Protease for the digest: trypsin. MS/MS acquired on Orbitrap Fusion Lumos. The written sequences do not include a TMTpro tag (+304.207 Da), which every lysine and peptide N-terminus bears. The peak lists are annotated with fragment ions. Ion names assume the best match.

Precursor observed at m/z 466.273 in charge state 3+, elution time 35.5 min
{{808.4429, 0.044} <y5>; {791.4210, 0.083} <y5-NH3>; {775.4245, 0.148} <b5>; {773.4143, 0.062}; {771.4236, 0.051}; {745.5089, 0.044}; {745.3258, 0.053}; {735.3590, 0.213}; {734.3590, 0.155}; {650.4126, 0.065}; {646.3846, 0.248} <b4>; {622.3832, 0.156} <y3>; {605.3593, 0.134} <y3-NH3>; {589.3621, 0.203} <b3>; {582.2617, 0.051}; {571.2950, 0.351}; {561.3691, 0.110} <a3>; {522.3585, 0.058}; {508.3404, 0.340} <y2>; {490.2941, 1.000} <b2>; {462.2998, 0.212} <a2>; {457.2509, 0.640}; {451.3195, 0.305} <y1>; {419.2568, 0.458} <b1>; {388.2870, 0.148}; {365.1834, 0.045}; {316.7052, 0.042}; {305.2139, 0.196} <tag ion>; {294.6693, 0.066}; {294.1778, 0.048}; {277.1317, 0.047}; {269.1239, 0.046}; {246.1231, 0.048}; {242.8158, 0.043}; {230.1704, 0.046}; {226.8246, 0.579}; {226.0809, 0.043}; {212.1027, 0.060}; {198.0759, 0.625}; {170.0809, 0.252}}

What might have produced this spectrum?
NAVGENGK 99%

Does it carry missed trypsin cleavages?
No missed cleavages.

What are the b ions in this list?
b1, b2, b3, b4 and b5.

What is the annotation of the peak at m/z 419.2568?
That peak, m/z 419.2568, is b1: the first residue (N), charge 1+.